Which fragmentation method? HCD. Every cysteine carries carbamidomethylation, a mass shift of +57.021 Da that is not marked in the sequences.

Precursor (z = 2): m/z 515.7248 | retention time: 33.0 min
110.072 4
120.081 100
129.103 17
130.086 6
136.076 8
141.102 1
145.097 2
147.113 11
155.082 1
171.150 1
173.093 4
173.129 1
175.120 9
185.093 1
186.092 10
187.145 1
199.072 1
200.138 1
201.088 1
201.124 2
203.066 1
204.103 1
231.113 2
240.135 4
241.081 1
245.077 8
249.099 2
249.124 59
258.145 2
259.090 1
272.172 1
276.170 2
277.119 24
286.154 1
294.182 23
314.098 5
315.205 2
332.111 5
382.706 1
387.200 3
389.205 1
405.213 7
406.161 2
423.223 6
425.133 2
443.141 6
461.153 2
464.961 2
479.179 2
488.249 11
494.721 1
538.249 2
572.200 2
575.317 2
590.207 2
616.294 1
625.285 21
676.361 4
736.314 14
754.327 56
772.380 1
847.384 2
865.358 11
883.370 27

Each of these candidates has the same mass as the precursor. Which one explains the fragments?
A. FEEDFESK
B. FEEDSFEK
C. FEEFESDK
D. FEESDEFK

Final answer: D, FEESDEFK. How many b and y ions match? 6 for A, 7 for B, 6 for C and 9 for D.

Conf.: confident
Annotation: 120.081 imm F | 129.103 y1-H2O | 130.086 y1-NH3 | 147.113 y1 | 203.066 SD internal | 245.077 DE internal | 249.124 a2 | 276.170 y2-H2O | 277.119 b2 | 294.182 y2 | 314.098 ESD-H2O internal | 332.111 ESD internal | 405.213 y3-H2O | 406.161 b3 | 423.223 y3 | 461.153 EESD internal | 479.179 SDEF internal | 538.249 y4 | 590.207 b5-H2O | 625.285 y5 | 736.314 y6-H2O | 754.327 y6 | 865.358 y7-H2O | 883.370 y7